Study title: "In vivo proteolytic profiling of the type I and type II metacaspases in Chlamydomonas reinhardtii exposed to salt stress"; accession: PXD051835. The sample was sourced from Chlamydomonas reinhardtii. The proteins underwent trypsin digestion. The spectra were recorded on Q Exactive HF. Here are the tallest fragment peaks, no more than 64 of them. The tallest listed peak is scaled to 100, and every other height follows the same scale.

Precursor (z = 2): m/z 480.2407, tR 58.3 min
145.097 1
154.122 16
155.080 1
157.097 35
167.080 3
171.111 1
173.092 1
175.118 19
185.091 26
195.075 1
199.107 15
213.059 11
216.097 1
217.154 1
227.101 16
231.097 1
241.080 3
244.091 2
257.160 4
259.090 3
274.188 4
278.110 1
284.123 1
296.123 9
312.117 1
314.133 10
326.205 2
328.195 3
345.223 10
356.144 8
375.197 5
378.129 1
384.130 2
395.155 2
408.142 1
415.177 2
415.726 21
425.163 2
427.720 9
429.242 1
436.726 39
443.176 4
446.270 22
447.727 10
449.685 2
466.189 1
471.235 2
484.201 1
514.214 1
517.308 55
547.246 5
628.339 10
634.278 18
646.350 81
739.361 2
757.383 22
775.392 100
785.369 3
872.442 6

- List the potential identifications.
  SPEEATAVR (0.99)

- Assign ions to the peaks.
  145.097 is internal-AT-CO; 155.080 is internal-AT-H2O; 157.097 is a2; 167.080 is b2-H2O; 171.111 is internal-AV; 173.092 is internal-AT; 175.118 is y1; 185.091 is b2; 199.107 is internal-PE-CO; 227.101 is internal-PE; 231.097 is internal-EE-CO; 241.080 is internal-EE-H2O; 257.160 is y2-NH3; 259.090 is internal-EE; 274.188 is y2; 296.123 is b3-H2O; 314.133 is b3; 328.195 is y3-NH3; 345.223 is y3; 356.144 is internal-PEE; 425.163 is b4-H2O; 427.720 is y8-H2O^2; 429.242 is y4-NH3; 436.726 is y8^2; 443.176 is b4; 446.270 is y4; 471.235 is prec-H2O^2; 514.214 is b5; 517.308 is y5; 628.339 is y6-H2O; 646.350 is y6; 757.383 is y7-H2O; 775.392 is y7; 785.369 is b8; 872.442 is y8

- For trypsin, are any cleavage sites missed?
  None present.

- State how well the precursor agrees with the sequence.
  The calculated m/z equals 480.2433; accordingly, the error equals -5.3 ppm.

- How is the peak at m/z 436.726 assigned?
  At m/z 436.726: y8^2, corresponding to the last 8 residues (PEEATAVR), charge 2+.

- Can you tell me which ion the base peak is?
  m/z 775.392 is labelled y7, which refers to the last 7 residues (EEATAVR), charge 1+.